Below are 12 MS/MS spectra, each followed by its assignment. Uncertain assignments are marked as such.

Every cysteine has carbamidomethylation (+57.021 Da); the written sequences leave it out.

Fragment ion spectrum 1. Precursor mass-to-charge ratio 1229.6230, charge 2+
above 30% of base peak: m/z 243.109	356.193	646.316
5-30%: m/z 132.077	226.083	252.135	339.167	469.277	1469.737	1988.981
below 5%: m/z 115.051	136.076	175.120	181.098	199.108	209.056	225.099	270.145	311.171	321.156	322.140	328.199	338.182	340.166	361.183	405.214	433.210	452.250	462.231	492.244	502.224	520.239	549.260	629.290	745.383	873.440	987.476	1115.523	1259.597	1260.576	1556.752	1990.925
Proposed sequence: NQIIPTAYSPLGSQNQVPSTGER isolated at M+1 (99%)
Molecular formula: C105H169N31O37
Order not shown by the fragments: N1-Q2, P5-Y8, P10-L11, G12-Q14, G21-E22
Marked peaks:
- b2, 243.11
- b3, 356.19
- y6, 646.32
- b2-NH3, 226.08
- b3-NH3, 339.17
- y14, 1469.74
- b4, 469.28
- y19, 1988.98
- int PTA-H2O, 252.14
- y7, 745.38
- a3, 328.20
- y12, 1259.60
- y15, 1556.75
- int PTA, 270.15
- y1, 175.12
- y3, 361.18
- b3-H2O, 338.18
- y6-NH3, 629.29
- y9, 987.48
- int PT-H2O, 181.10
- y5, 549.26
- int AYS, 322.14
- b2-H2O, 225.10
- int PTAYS, 520.24
- int PT, 199.11
- y4, 462.23
- int PTAY, 433.21
- b4-NH3, 452.25
- y8, 873.44
- imm(Y), 136.08

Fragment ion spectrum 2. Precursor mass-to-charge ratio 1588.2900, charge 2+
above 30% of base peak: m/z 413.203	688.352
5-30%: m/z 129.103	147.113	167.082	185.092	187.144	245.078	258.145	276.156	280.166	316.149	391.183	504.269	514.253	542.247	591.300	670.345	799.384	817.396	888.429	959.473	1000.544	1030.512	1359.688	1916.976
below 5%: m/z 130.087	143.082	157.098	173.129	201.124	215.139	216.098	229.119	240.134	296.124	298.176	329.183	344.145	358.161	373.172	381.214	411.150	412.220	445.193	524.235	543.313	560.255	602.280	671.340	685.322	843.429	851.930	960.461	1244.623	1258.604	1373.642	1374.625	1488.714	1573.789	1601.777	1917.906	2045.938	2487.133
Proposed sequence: TLTNIETARPFDELTVDEVAAAEPSIDEK isolated at M+1 (99%)
Molecular formula: C137H220N34O52
Order not shown by the fragments: T1-L2, T3-I5, E6-R9, P10-D12, E18-V19
Marked peaks:
- y6, 688.35
- b4-NH3, 413.20
- y2, 276.16
- y3, 391.18
- y2-H2O, 258.15
- y7-H2O, 799.38
- b12, 1359.69
- y8, 888.43
- int PSIDE, 542.25
- b9, 1000.54
- y6-H2O, 670.35
- int PS, 185.09
- y4, 504.27
- y1-H2O, 129.10
- y7, 817.40
- y9, 959.47
- y1, 147.11
- y10, 1030.51
- a2, 187.14
- y5, 591.30
- int DE, 245.08
- b17, 1916.98
- int PS-H2O, 167.08
- int TVD, 316.15
- int PS-CO, 157.10
- b13, 1488.71
- b3-H2O, 298.18
- int TV-CO, 173.13
- b2, 215.14
- y1-NH3, 130.09
- int VDE, 344.15
- b5, 543.31
- int DEL, 358.16
- int AA, 143.08
- y12, 1258.60
- int TV, 201.12
- b15-NH3^2, 843.43
- int TN, 216.10
- y3-H2O, 373.17
- int EV, 229.12
- y13, 1373.64
- int TVDE, 445.19
- y15, 1573.79
- b4-H2O, 412.22
- b15^2, 851.93
- int PFDEL, 602.28
- int LTN, 329.18

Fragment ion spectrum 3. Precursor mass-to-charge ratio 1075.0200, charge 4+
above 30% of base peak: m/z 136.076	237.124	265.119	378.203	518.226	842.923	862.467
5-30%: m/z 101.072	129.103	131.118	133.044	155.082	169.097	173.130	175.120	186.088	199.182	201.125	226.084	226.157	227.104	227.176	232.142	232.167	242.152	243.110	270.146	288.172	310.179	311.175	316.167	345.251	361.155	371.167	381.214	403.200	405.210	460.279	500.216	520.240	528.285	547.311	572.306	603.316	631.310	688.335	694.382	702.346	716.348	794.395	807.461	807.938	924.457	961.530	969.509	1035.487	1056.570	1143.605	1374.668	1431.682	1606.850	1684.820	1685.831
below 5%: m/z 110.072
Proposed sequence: TYILQNQYGQIEDTHSISAGLDYPGVGPELSNWKDTER isolated at M+2 (70%); else TYILQN(deam)QYGQIEDTHSISAGLDYPGVGPELSNWKDTER isolated at M+1 (15%)
A deamidated peptide is hard to tell from a heavier isotope of the unmodified one.
Marked peaks, assuming the first:
- b2, 265.12
- a2, 237.12
- b3, 378.20
- y15^2, 842.92
- imm(Y), 136.08
- y12, 1431.68
- y12^2, 716.35
- y5-NH3, 631.31
- y3, 405.21
- y8, 1035.49
- y11, 1374.67
- y16^2, 924.46
- imm(Q), 101.07
- int AGL, 242.15
- y1, 175.12
- y4, 520.24
- y15+i, 1685.83
- y14^2, 794.40
- y15, 1684.82
- int QNQ, 371.17
- imm(H), 110.07

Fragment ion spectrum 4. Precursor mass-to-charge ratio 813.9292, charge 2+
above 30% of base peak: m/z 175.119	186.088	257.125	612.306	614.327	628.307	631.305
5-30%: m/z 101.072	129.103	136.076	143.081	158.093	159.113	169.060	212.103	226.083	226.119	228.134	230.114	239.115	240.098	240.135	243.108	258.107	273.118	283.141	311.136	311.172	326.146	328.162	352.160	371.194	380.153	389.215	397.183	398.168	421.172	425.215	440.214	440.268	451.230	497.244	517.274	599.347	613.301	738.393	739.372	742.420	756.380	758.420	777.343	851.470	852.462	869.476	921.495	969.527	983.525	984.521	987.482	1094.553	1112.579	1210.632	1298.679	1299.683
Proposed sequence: no reliable match

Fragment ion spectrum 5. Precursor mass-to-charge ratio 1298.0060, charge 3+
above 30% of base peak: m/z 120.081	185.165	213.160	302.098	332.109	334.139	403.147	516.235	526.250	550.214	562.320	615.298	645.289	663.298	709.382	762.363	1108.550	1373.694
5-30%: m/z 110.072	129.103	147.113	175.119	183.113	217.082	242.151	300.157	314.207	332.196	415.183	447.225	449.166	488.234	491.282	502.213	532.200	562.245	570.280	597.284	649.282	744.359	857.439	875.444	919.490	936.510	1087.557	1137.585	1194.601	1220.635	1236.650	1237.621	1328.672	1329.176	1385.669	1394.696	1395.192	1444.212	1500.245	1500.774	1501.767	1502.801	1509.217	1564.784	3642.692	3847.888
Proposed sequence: IVTDDAFLQVDQSALTGESLAVDKHKGDQVFASSAVK isolated at M+2 (90%)
Molecular formula: C170H273N45O59
Order not shown by the fragments: I1-V2, D4-A6, D11-L15, T16-K24, G27-D28, Q29-V30, S33-V36
Marked peaks:
- a2, 185.17
- int TDD, 332.11
- b2, 213.16
- int TDDA, 403.15
- int DDA, 302.10
- y11, 1108.55
- int DAF, 334.14
- imm(F), 120.08
- y7, 709.38
- b5-H2O, 526.25
- y13, 1373.69
- y6, 562.32
- b7, 762.36
- b6, 615.30
- y5, 491.28
- y27^2+i, 1395.19
- int DAFL, 447.23
- y30^2, 1564.78
- y26-NH3^2+i, 1329.18
- b3, 314.21
- int DDAF, 449.17
- int AFL, 332.20
- b7-H2O, 744.36
- y1, 147.11
- y28^2, 1444.21
- b6-H2O, 597.28
- int LQ, 242.15
- y27^2, 1394.70
- b8, 875.44
- y1-H2O, 129.10
- y9, 936.51
- y12, 1236.65
- y9-NH3, 919.49
- y26-NH3^2, 1328.67
- b8-H2O, 857.44
- int TD, 217.08
- imm(H), 110.07
- y22^2, 1137.59
- y24-H2O^2, 1220.64

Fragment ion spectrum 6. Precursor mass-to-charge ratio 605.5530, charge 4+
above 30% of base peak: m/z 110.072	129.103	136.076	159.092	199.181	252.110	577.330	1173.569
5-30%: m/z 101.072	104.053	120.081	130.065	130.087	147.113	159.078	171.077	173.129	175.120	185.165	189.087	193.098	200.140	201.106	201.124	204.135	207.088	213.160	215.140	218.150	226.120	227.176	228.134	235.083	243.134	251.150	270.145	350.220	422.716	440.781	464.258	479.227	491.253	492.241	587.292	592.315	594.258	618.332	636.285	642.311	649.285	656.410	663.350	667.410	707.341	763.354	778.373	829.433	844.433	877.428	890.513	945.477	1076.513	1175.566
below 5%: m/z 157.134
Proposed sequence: VLHNPNNWHWVNKDATSWAK isolated at M+2 (65%); else VLHNPNN(deam)WHWVNKDATSWAK isolated at M+1 (10%); else VLHNPN(deam)NWHWVNKDATSWAK isolated at M+1 (5%); else VLHNPNNWHWVN(deam)KDATSWAK isolated at M+1 (5%)
A deamidated peptide is hard to tell from a heavier isotope of the unmodified one.
Marked peaks, assuming the first:
- imm(H), 110.07
- y1-H2O, 129.10
- imm(W), 159.09
- y1, 147.11
- y1-NH3, 130.09
- a2, 185.17
- y2-NH3, 201.12
- y6, 663.35
- y2, 218.15
- b3, 350.22
- y7, 778.37
- y4, 491.25
- b4, 464.26
- y5, 592.32
- int PNNWH, 649.29
- b2, 213.16
- y2-H2O, 200.14

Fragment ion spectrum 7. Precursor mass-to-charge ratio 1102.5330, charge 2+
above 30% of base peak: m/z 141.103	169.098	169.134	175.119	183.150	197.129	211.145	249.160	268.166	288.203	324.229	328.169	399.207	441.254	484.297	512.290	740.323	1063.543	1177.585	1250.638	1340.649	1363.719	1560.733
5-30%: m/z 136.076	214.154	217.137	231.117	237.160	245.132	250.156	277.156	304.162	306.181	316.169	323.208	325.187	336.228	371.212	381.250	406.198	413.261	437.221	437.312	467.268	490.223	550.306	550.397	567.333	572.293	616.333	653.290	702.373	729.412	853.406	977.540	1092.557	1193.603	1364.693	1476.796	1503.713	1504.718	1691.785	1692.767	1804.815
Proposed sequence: APVMLMGYYNPLLSYGEER isolated at M+1 (99%)
Molecular formula: C100H151N23O29S2
Order not shown by the fragments: A1-P2, P11-L12, G16-E17
Marked peaks:
- int PVM, 328.17
- int PV, 197.13
- y9, 1063.54
- b3, 268.17
- b2, 169.10
- b4, 399.21
- y6, 740.32
- int PLL, 324.23
- int PV-CO, 169.13
- y13, 1560.73
- y1, 175.12
- int PVML, 441.25
- int PL, 211.15
- y11, 1340.65
- y10, 1177.59
- a2, 141.10
- b5, 512.29
- a5, 484.30
- int PL-CO, 183.15
- y2, 304.16
- imm(Y), 136.08
- b3-H2O, 250.16
- a4, 371.21
- y14, 1691.79
- y7, 853.41
- int ML, 245.13
- y5, 653.29
- y4, 490.22
- int ML-CO, 217.14
- y12+i, 1504.72
- y12, 1503.71
- int PVMLM, 572.29
- int NPL, 325.19
- int VM, 231.12

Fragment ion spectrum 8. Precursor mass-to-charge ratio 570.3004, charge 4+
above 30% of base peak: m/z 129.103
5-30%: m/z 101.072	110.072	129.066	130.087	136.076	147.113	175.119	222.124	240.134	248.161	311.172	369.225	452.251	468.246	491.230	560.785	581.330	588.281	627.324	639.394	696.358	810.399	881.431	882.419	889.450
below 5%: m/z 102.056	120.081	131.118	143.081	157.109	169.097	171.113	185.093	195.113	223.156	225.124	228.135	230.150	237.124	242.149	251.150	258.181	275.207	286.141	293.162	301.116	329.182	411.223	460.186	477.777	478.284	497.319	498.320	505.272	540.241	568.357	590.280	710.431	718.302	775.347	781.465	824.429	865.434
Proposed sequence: KTTEGEEPPKDAAAAAAAAKPPR isolated at M+1 (90%)
Molecular formula: C97H161N29O34
Order not shown by the fragments: K1-T2, T3-E7, P8-A15
Marked peaks:
- y1, 175.12
- y3, 369.23
- b19-NH3^2, 882.42
- y6, 639.39
- imm(E), 102.06
- b7, 775.35
- y5, 568.36
- b2, 230.15
- y8, 781.47
- y1-H2O, 157.11
- y4, 497.32
- y7, 710.43

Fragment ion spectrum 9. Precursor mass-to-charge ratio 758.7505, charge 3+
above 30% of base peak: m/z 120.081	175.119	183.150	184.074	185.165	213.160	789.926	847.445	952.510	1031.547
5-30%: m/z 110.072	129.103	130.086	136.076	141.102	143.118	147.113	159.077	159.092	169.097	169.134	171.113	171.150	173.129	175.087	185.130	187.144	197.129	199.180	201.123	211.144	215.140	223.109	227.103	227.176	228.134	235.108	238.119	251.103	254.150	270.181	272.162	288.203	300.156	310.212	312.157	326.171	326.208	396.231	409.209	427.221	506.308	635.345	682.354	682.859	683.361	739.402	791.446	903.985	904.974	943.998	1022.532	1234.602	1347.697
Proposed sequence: VLGTPIDTIITTE(me)DRELFAR (60%); else VLGTPIDTIITTED(me)RELFAR (25%)
Positional isomers that this scan does not fully resolve.
Marked peaks, assuming the first:
- a2, 185.17
- y16^2, 952.51
- imm(F), 120.08
- b2, 213.16
- y13^2, 789.93
- y14^2, 847.45
- y18^2, 1031.55
- int PI-CO, 183.15
- y1, 175.12
- int PID, 326.17
- b3, 270.18
- int TI-CO, 187.14
- y15^2, 903.99
- int LG, 171.11
- y6^2, 396.23
- int TPID, 427.22
- int TI, 215.14
- y10-NH3, 1234.60
- int II-CO, 199.18
- y6, 791.45
- int GT, 159.08
- int PI, 211.14
- int TI-H2O, 197.13
- y11-NH3, 1347.70
- int LGT, 272.16
- int II, 227.18
- y11^2+i, 683.36
- y12^2, 739.40
- y5, 635.35
- y18-H2O^2, 1022.53
- y11^2, 682.86
- y16-NH3^2, 944.00
- int LGT-H2O, 254.15
- int LG-CO, 143.12
- y4, 506.31

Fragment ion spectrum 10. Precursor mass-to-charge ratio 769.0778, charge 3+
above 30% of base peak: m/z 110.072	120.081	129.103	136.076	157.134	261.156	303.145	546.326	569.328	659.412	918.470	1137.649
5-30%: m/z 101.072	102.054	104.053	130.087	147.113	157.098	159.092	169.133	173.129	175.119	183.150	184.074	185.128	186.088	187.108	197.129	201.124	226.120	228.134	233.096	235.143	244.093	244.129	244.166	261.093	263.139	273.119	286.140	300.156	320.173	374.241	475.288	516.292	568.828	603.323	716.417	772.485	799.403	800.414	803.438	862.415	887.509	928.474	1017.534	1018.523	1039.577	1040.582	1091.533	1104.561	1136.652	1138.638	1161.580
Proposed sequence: YRPVSLSDVSGQQDILATINK isolated at M+1 (95%)
Molecular formula: C100H166N28O34
Order not shown by the fragments: Y1-R2, P3-V4
Marked peaks:
- b8, 918.47
- y1-H2O, 129.10
- y2, 261.16
- imm(Y), 136.08
- y5, 546.33
- b2-NH3, 303.15
- y6, 659.41
- y1, 147.11
- imm(Q), 101.07
- y4, 475.29
- b2, 320.17
- y1-NH3, 130.09
- b9, 1017.53
- y3, 374.24
- b6, 716.42
- y2-NH3, 244.13
- y7, 772.49
- b10, 1104.56
- b5, 603.32
- b4, 516.29
- y8, 887.51
- int SGQ, 273.12
- b11, 1161.58
- b7, 803.44

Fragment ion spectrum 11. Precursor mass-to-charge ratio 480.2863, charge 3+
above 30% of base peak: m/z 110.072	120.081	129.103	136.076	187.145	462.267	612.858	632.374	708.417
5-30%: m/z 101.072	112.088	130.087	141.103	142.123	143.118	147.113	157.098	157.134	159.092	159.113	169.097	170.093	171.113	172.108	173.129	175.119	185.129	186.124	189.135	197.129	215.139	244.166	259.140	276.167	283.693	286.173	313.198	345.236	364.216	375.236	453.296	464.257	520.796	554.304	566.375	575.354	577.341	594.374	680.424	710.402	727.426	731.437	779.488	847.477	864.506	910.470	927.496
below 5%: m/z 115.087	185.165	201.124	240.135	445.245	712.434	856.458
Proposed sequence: TIAIIAEGVPER(me)R (55%); else TIAIIAEGVPE(me)RR (25%); else TIAIIAEGVPERR(me) (15%)
Positional isomers that this scan does not fully resolve.
Marked peaks, assuming the first:
- a2, 187.15
- y11^2, 612.86
- b2, 215.14
- y1, 175.12
- y4-NH3, 554.30
- y2, 345.24
- y6^2, 364.22
- y9^2, 520.80
- b2-H2O, 197.13
- y8-NH3, 910.47
- y10^2, 577.34
- y6-NH3, 710.40
- b3, 286.17
- y6, 727.43
- y8, 927.50
- y8^2, 464.26
- imm(R-NH3), 112.09
- y7, 856.46
- b7, 712.43

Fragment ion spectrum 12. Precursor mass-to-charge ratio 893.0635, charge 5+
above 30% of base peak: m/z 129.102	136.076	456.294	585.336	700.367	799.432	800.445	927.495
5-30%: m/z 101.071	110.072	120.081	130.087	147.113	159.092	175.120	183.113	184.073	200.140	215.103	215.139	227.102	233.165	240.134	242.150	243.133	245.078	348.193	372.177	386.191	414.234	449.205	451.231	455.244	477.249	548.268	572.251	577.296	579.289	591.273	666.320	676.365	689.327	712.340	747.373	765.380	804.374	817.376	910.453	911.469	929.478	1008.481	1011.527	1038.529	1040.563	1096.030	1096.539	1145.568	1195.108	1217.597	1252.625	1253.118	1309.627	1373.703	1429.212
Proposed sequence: VDVHQSVQCQQLALALRDEVVDLEKN(deam)GIYVIQVDEPALR (60%); else VDVHQSVQCQQ(deam)LALALRDEVVDLEKNGIYVIQVDEPALR (15%); else VDVHQSVQCQQLALALRDEVVDLEKNGIYVIQVDEPALR isolated at M+1 (5%)
A deamidated peptide is hard to tell from a heavier isotope of the unmodified one.
Marked peaks, assuming the first:
- y6, 700.37
- y4, 456.29
- y7, 799.43
- y5, 585.34
- imm(Y), 136.08
- y8, 927.50
- y8-H2O^2, 455.24
- y1, 175.12
- int LE, 243.13
- imm(Q), 101.07
- b24^2, 1373.70
- y8-NH3, 910.45
- int QL, 242.15
- imm(H), 110.07
- b20^2, 1145.57
- y9, 1040.56
- int LE-CO, 215.14
- b4, 451.23
- b13^2, 747.37
- b7, 765.38
- b22^2+i, 1253.12
- b21^2, 1195.11
- b5, 579.29
- int KN(deam)GI, 414.23
- b2, 215.10
- b19^2+i, 1096.54
- b6, 666.32
- b19^2, 1096.03
- b22^2, 1252.63
- int EP, 227.10
- b10^2, 591.27
- int DE, 245.08
- int N(deam)GIY, 449.21
- b25-NH3^2, 1429.21

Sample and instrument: organism=Neurospora crassa. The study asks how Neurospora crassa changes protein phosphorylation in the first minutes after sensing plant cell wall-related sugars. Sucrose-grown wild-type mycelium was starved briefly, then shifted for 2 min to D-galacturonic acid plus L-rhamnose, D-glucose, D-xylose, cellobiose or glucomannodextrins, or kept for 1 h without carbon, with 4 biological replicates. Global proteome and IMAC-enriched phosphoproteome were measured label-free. Conditions of this sample: strain: FGSC 2489; genotype: wild type; medium: Vogel's salts, pre-grown on 2% sucrose; treatment: D-galacturonic acid + L-rhamnose; dose: 1 mM each; time: 2 minute. Digestion was done with trypsin. Instrument used: Q Exactive.